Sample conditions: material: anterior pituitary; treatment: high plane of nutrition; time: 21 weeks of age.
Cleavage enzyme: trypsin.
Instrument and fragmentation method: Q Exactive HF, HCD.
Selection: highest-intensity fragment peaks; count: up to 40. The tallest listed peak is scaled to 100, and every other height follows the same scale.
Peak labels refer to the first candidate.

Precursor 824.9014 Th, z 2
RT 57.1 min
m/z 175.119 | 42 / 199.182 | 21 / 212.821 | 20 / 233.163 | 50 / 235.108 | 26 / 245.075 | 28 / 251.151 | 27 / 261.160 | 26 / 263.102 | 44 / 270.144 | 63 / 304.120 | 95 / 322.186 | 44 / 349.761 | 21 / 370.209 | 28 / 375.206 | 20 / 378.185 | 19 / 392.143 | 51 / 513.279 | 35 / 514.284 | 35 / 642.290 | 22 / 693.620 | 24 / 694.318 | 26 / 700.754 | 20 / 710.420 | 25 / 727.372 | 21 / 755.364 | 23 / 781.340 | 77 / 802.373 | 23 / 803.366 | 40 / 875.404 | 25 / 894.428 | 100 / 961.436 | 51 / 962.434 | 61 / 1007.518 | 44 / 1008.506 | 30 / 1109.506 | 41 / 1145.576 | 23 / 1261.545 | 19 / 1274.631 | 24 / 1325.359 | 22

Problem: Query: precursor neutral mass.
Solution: 1647.788 Da, obtained as 2 × (m/z − 1.00728).

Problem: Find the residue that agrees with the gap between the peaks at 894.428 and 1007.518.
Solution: A residue mass of 113.084, that of leucine or isoleucine (L/I), matches the observed gap of 113.090.

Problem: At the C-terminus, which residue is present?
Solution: Arginine, written R.

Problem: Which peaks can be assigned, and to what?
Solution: y(7) at 894.428; y(6) at 781.340; a(2) at 233.163; y(8) at 1007.518; y(2) at 322.186; y(1) at 175.119; y(5) at 694.318; b(2) at 261.160; b(6) at 755.364; b(5) at 642.290; a(6) at 727.372; b(6)(2+) at 378.185

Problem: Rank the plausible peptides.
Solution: FIEDHLLSNEEFR
Assignment confidence: 99%

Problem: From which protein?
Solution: 2'-5' oligoadenylate synthase (OAS1X, F1N009), residues 15 to 27 (other genes whose proteins hold it: 1).

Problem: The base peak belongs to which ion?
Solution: You are looking at y(7) at m/z 894.428, which corresponds to the last 7 residues (LSNEEFR), charge 1+.

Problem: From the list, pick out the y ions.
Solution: y1, y2, y5, y6, y7 and y8.